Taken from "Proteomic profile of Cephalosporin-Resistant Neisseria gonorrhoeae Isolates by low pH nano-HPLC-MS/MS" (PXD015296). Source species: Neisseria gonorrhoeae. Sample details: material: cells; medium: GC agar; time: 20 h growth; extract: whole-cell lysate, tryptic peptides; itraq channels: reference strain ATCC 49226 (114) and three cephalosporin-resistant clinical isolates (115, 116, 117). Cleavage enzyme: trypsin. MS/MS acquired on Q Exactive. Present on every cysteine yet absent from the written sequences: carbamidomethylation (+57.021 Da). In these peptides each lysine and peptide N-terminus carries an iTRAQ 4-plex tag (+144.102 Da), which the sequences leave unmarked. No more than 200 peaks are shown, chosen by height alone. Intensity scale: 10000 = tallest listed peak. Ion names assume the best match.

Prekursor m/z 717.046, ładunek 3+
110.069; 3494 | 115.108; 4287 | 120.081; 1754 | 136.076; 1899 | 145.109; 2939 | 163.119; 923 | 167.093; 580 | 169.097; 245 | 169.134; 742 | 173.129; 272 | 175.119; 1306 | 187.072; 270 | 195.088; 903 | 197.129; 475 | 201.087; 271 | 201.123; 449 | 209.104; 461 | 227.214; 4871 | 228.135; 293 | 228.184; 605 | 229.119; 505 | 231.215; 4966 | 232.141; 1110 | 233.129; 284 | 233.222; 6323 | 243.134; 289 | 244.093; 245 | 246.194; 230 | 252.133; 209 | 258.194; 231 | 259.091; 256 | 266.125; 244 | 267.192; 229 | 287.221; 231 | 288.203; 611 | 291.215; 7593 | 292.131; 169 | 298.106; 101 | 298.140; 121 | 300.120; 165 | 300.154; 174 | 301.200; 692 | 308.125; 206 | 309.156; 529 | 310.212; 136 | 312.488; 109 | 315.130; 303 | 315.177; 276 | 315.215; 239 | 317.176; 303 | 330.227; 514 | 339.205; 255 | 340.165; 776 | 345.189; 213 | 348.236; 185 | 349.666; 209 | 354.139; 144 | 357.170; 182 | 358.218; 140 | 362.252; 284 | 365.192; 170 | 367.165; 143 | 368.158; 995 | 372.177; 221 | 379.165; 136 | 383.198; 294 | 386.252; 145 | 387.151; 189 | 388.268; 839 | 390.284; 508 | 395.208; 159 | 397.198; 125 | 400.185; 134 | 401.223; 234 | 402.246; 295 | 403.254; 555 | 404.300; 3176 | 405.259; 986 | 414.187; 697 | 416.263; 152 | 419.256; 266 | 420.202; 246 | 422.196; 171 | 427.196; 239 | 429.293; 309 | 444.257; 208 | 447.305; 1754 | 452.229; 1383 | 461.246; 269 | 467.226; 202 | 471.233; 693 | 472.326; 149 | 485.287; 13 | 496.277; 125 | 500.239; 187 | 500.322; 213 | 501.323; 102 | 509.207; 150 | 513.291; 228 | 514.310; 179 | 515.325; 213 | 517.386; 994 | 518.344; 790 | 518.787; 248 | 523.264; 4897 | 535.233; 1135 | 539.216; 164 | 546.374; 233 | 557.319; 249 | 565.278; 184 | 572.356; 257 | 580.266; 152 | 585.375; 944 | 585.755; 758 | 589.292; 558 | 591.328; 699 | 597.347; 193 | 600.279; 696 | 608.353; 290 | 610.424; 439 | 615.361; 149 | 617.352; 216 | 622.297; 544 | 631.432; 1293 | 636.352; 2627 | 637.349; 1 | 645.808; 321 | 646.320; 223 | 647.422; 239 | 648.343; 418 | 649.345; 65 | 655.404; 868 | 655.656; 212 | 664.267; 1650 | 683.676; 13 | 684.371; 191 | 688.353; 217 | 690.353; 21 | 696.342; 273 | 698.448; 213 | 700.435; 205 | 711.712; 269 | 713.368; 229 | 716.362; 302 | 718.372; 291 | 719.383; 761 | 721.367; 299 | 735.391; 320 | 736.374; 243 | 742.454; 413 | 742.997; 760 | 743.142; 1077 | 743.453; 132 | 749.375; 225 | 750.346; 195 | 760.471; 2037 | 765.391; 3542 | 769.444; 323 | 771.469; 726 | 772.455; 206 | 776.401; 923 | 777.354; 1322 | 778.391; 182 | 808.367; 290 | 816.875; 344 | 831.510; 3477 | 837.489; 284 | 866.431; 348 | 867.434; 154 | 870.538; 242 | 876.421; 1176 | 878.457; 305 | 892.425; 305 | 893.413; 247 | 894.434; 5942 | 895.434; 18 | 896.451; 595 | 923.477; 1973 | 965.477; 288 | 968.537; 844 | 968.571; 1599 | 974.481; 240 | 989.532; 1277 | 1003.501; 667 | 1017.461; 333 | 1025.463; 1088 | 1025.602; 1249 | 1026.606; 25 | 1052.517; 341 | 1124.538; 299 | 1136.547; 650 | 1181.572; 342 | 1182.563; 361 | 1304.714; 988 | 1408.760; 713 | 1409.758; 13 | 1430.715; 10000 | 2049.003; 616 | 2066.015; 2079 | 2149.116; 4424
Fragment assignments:
| m/z | ion |
|---|---|
| 291.22 | y1 +K |
| 404.30 | y2 +L |
| 517.39 | y3 +I |
| 631.43 | y4 +N |
| 760.47 | y5 +E |
| 831.51 | y6 +A |
| 416.26 | y6^2+ |
| 968.57 | y7 +H |
| 1025.60 | y8 +G |
| 513.29 | y8^2+ |
| 232.14 | b1 +S |
| 395.21 | b2 +Y |
| 452.23 | b3 +G |
| 523.26 | b4 +A |
| 636.35 | b5 +L |
| 765.39 | b6 +E |
| 894.43 | b7 +E |
| 1025.46 | b8 +M |
| 1124.54 | b9 +V |
| 1181.57 | b10 +G |
| 816.88 | b14^2+ |
| 742.45 | y5-H2O |
| 684.37 | y11-NH3^2+ |
| 876.42 | b7-H2O |
| 808.37 | b14-NH3^2+ |
| 608.35 | a5 |
| 2149.12 | prec |
| 266.13 | internal GHA |
| 292.13 | internal YGA |
| 315.13 | internal AEN |
| 365.19 | internal VGHA |
| 372.18 | internal LEE |
| 110.07 | imm H |
| 136.08 | imm Y |
| 145.11 | cleaved tag |
| 115.11 | tag reporter |
| 743.45 | y5-H2O iso1 |
| 895.43 | b7 iso1 |
| 1026.61 | y8 iso1 |
Proposed sequence: SYGALEEMVGHAENILK - 99%
Elemental formula: C89[13C]6H153N23[15N]2O29S
Monoisotopic mass: 2148.1129 Da
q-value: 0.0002
Protein match: Serine--tRNA ligase (serS, Q5F752)
Protein's organism: Neisseria gonorrhoeae
Observed mass: 2148.116 Da
Order not fixed by the main ion series: none